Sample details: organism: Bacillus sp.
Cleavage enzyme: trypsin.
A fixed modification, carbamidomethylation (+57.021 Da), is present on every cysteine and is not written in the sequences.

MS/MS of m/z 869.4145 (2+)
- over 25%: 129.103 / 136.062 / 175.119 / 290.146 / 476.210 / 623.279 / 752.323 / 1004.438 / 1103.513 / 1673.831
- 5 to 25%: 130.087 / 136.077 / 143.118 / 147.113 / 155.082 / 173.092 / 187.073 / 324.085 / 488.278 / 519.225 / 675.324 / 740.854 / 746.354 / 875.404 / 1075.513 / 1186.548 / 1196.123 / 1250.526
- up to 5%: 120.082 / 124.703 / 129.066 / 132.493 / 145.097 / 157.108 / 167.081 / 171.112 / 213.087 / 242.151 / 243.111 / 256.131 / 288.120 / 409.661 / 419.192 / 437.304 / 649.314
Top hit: RQENFAEEVM[Oxidation]NQVK
Confidence: 99%
Precursor error: -0.4 ppm; Matched intensity: 40%; Bonds covered: 7 of 13; Observed mass: 1736.814 Da
Assigned peaks: b8 1004.438; b9 1103.513; y1-H2O 129.103; b7 875.404; b10 1250.526; y1-NH3 130.087; a9 1075.513; b6 746.354; y1 147.113; b10-CH4SO 1186.548; b5 675.324; y4 488.278; imm(F) 120.082